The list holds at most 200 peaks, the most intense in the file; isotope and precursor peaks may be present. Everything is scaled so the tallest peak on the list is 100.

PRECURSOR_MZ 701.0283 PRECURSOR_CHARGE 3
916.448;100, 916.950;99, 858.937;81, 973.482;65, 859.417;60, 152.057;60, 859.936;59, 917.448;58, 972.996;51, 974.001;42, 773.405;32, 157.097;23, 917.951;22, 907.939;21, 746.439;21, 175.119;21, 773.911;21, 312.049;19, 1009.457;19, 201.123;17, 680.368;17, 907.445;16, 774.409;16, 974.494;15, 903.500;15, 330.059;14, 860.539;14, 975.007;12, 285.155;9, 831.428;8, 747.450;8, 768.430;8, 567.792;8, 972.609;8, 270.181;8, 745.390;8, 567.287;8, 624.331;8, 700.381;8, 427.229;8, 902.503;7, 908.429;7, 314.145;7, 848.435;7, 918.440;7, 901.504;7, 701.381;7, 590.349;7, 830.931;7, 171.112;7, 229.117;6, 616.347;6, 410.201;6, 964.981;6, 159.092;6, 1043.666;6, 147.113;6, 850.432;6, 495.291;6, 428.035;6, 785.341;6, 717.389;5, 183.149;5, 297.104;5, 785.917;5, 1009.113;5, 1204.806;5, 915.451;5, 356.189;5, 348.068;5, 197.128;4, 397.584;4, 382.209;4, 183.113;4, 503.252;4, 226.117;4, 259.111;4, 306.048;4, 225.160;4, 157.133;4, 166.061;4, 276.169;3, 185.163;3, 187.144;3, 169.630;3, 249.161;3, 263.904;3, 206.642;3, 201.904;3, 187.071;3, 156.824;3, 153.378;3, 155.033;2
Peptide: GVLDGNGELIREMTIEQAR - secure
Chemical formula: C87H149N27O31S; Theoretical neutral mass: 2100.0634 Da; Share of listed intensity explained: 48%; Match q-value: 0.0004; Source protein: Acetylglutamate kinase (argB, B8GYF5); Species: Caulobacter vibrioides; Observed mass: 2100.063 Da; Order not shown by the fragments: G1-V2, G5-N6, G7-E8, R11-E12, E16-A18
Explained peaks:
b2 157.097
y1 175.119
internal-GE 187.071
internal-LD-CO 201.123
internal-LD 229.117
b3 270.181
y4 503.252
y9^2 567.287
y9^2 iso1 567.792
y5 616.347
y11^2 680.368
y6 717.389
y13^2 773.405
y13^2 iso1 773.911
y13^2 iso2 774.409
y7 848.435
y15-NH3^2 850.432
y15^2 858.937
y16-H2O^2 907.445
y16-NH3^2 907.939
y16^2 916.448
y16^2 iso1 916.950
y16^2 iso2 917.448
y16^2 iso3 917.951
y17^2 972.996

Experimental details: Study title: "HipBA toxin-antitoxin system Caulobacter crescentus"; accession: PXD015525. Organism: Caulobacter vibrioides NA1000. Conditions of this sample: strain: NA1000; material: cells; genotype: wild type; time: exponential phase; medium: PYE; extract: SCX fraction, IMAC phosphopeptide enrichment. Proteolysis: trypsin. For these measurements the instrument was Q Exactive and fragmentation was done by HCD.